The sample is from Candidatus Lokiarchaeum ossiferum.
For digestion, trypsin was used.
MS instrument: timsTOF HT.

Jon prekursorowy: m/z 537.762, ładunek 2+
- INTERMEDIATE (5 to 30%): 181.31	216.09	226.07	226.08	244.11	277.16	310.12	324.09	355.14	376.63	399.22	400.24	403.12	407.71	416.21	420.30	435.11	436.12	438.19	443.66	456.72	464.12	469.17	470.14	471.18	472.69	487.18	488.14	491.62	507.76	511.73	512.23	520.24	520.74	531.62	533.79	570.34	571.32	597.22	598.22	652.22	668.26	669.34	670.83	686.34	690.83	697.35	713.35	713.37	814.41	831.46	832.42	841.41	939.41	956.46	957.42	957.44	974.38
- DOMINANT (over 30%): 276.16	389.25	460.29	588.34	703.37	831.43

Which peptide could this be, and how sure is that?
* ENQDQALTR (prob. 99%)

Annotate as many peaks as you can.
y6 703.37 | y4 460.29 | y5 588.34 | y2 276.16 | y7 831.43 | y3 389.25 | y7-NH3 814.41 | b5-H2O 597.22 | b6-H2O 668.26 | y6-NH3 686.34 | b5-NH3 598.22 | y7-NH3++ 407.71 | b4-H2O 469.17 | b2-H2O 226.08 | y7++ 416.21 | y5-H2O 570.34 | a2 216.09 | y5-NH3 571.32 | b4 487.18 | b4-NH3 470.14

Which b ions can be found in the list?
b4.

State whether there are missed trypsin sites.
No.

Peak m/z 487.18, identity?
The ion observed at m/z 487.18 is b4. It represents the first 4 residues (ENQD), charge 1+.

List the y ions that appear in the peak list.
y2, y3, y4, y5, y6 and y7.